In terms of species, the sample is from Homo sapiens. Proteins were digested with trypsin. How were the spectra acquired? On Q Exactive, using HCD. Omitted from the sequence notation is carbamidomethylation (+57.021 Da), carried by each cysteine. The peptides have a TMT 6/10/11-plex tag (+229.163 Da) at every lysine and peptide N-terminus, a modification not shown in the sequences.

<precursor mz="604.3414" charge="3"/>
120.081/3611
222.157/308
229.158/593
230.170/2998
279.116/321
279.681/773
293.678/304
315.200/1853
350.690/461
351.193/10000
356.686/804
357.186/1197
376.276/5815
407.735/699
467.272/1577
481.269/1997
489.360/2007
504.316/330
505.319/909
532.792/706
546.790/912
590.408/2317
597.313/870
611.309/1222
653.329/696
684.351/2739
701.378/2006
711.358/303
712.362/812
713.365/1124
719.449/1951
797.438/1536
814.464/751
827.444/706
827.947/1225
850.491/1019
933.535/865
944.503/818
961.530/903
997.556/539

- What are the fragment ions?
  - y1 +K, 376.276
- y2 +L, 489.360
- y3 +T, 590.408
- y4 +E, 719.449
- y5 +M, 850.491
- y6 +F, 997.556
- b2^2+ +AR, 229.158
- b3^2+ +E, 293.678
- b4 +D, 701.378
- b4^2+, 351.193
- b5 +I, 814.464
- b5^2+, 407.735
- b6 +F, 961.530
- b6^2+, 481.269
- b7^2+ +M, 546.790
- b8^2+ +E, 611.309
- b4-NH3, 684.351
- b5-NH3, 797.438
- b6-NH3, 944.503
- a6, 933.535
- internal FM, 279.116
- imm. F, 120.081
- whole tag, 230.170

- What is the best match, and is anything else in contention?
  AREDIFMETLK
Estimated confidence: 99%

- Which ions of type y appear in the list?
  y1, y2, y3, y4, y5 and y6.